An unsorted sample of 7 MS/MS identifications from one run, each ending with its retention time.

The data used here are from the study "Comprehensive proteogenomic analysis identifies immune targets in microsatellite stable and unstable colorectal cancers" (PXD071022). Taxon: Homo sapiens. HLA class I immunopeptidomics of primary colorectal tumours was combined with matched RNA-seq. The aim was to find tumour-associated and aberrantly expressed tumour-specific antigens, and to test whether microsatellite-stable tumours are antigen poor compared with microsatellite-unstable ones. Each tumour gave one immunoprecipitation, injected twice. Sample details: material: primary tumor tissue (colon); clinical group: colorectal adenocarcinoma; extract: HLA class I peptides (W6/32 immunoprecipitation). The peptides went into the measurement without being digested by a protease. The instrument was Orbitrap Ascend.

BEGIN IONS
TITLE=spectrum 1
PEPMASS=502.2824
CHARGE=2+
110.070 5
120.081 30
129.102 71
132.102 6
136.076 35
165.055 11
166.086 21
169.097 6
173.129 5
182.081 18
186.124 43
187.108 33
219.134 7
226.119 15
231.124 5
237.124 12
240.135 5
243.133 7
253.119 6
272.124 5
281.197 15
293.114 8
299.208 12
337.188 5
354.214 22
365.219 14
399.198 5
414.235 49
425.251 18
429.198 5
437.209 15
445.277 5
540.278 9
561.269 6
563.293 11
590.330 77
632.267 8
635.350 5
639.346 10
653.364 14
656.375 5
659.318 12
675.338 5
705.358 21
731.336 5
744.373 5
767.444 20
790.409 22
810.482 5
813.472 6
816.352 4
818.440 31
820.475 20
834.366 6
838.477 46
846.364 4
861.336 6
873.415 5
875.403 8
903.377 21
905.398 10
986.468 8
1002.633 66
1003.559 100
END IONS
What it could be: {"GKLDPQKAF": "99%"}
Fragment assignments: 1003.559 (precursor) | 590.330 (y5) | 414.235 (b4) | 838.477 (b8) | 186.124 (b2) | 818.440 (y7) | 120.081 (Imm-F) | 354.214 (PQK internal) | 166.086 (y1) | 705.358 (y6) | 820.475 (b8-H2O) | 767.444 (b7) | 425.251 (PQKA internal) | 281.197 (b3-H2O) | 365.219 (y3) | 299.208 (b3) | 237.124 (y2) | 639.346 (b6) | 169.097 (b2-NH3) | 810.482 (a8)
RT: 42.7 min

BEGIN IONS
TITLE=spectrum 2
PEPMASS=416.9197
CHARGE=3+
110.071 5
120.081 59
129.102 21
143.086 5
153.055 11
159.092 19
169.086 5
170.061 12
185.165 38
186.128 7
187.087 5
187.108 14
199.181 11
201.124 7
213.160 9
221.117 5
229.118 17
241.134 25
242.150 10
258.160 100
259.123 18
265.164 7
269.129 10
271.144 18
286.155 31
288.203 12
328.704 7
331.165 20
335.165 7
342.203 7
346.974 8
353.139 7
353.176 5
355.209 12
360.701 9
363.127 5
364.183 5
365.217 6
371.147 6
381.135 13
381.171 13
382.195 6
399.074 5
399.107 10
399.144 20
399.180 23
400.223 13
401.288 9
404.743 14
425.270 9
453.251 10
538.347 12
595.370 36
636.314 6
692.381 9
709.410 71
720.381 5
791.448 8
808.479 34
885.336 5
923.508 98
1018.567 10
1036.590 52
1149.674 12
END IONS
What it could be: {"VLLDVNGHIRL": "99%"}
Fragment assignments: 923.508 (y8) | 709.410 (y6) | 1036.590 (y9) | 185.165 (a2) | 595.370 (y5) | 808.479 (y7) | 229.118 (LD internal) | 404.743 (y7++) | 1149.674 (y10) | 538.347 (y4) | 355.209 (y6++) | 288.203 (y2) | 453.251 (y8-H2O++) | 213.160 (b2) | 401.288 (y3) | 692.381 (y6-NH3) | 791.448 (y7-NH3) | 342.203 (LLD internal) | 201.124 (LD-CO internal) | 110.071 (Imm-H)
RT: 85.2 min

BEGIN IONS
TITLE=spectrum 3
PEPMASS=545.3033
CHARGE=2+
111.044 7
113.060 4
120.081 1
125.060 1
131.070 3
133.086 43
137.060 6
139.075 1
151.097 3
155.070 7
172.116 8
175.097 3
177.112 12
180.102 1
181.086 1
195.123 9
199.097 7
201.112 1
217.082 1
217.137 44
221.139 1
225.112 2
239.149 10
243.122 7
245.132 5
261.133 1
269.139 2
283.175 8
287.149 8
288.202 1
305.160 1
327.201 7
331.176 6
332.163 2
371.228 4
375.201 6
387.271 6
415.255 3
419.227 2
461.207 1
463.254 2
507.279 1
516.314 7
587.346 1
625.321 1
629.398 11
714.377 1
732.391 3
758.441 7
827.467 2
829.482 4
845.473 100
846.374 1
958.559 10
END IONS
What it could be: {"MISELEVRL": "99%"}
Fragment assignments: 845.473 (y7) | 217.137 (a2) | 629.398 (y5) | 958.559 (y8) | 758.441 (y6) | 516.314 (y4) | 387.271 (y3) | 245.132 (b2) | 827.467 (y7-H2O) | 332.163 (b3) | 217.082 (SE internal) | 461.207 (b4) | 288.202 (y2)
RT: 91.0 min

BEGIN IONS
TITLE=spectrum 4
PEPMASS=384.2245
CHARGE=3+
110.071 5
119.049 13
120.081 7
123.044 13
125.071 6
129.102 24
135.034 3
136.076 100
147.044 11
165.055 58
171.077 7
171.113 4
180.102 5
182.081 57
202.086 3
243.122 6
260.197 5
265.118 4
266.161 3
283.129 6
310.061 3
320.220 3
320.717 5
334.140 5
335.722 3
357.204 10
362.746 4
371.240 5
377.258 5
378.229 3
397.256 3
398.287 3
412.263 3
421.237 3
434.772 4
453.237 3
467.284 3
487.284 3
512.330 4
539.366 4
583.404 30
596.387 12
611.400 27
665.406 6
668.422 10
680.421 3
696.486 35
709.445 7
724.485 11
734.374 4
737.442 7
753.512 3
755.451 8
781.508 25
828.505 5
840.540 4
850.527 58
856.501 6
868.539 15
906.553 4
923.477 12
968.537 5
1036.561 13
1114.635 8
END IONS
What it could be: {"GKVRAVIGSTY": "99%"}
Fragment assignments: 136.076 (Imm-Y) | 850.527 (b9-H2O) | 182.081 (y1) | 696.486 (a7) | 583.404 (a6) | 611.400 (b6) | 781.508 (b8) | 868.539 (b9) | 724.485 (b7) | 283.129 (y2) | 512.330 (b5) | 840.540 (a9) | 265.118 (y2-H2O) | 434.772 (b9++) | 362.746 (b7++) | 171.113 (AV internal) | 753.512 (a8)
RT: 41.4 min

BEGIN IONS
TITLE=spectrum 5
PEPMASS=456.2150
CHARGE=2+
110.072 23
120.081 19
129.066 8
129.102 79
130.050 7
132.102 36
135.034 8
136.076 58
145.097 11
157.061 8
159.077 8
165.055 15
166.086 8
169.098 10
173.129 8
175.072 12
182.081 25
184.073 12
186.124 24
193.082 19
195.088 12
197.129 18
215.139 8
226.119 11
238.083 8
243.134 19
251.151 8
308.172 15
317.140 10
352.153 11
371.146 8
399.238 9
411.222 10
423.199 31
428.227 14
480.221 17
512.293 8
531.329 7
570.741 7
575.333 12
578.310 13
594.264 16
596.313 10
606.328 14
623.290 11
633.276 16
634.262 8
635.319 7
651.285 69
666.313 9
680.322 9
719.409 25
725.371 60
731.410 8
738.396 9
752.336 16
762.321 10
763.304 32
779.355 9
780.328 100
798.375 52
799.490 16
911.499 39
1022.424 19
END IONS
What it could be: {"HGIDGNGEL": "99%"}
Fragment assignments: 780.328 (b8) | 651.285 (b7) | 132.102 (y1) | 763.304 (b8-NH3) | 423.199 (b4) | 110.072 (Imm-H) | 243.134 (y2-H2O) | 480.221 (b5) | 633.276 (b7-H2O) | 752.336 (a8) | 594.264 (b6) | 308.172 (b3) | 195.088 (b2) | 623.290 (a7) | 762.321 (b8-H2O) | 317.140 (b7-H2O++) | 634.262 (b7-NH3)
RT: 37.3 min

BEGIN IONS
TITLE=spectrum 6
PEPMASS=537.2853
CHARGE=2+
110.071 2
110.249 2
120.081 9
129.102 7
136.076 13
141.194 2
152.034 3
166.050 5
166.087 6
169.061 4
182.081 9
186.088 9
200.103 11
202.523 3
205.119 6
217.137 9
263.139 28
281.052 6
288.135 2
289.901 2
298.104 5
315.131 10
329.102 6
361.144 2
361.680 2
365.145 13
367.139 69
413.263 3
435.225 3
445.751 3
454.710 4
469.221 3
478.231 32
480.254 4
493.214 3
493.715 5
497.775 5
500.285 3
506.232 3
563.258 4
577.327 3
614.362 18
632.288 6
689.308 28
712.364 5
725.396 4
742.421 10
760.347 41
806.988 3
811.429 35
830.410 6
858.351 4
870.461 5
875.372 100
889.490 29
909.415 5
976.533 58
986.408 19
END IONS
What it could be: {"KKQDPDVPF": "99%"}
Fragment assignments: 811.429 (b7) | 689.308 (y6) | 263.139 (y2) | 120.081 (Imm-F) | 166.087 (y1) | 712.364 (b6) | 500.285 (b4)
Probably co-isolated: AQDAGYRMY [z=2] - 182.081 (y1) | 200.103 (b2) | 315.131 (b3) | 469.221 (y3) | 632.288 (y4) | 760.347 (y6) | 875.372 (y7)
RT: 45.9 min

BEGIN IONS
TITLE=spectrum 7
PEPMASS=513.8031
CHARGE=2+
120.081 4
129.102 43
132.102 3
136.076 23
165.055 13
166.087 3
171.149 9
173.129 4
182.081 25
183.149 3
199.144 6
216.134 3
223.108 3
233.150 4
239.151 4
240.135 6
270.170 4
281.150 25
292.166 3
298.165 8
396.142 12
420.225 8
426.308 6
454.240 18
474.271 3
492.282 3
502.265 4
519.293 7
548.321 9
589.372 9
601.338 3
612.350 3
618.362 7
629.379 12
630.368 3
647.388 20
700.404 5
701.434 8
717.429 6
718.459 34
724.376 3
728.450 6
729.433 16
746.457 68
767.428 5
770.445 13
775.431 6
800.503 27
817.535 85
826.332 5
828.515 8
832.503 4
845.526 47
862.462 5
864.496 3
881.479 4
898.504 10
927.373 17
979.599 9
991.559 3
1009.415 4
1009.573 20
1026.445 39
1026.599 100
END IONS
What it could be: {"KQYKVVVY": "99%"}
Fragment assignments: 1026.599 (precursor) | 817.535 (a7) | 746.457 (b6) | 845.526 (b7) | 718.459 (a6) | 182.081 (y1) | 281.150 (y2) | 136.076 (Imm-Y) | 647.388 (b5) | 729.433 (b6-NH3) | 770.445 (y6) | 629.379 (b5-H2O) | 898.504 (y7) | 548.321 (b4) | 420.225 (b3) | 519.293 (QYKV internal) | 426.308 (KVVV internal) | 240.135 (b2-NH3) | 728.450 (b6-H2O) | 239.151 (b2-H2O) | 881.479 (y7-NH3) | 630.368 (b5-NH3)
RT: 42.8 min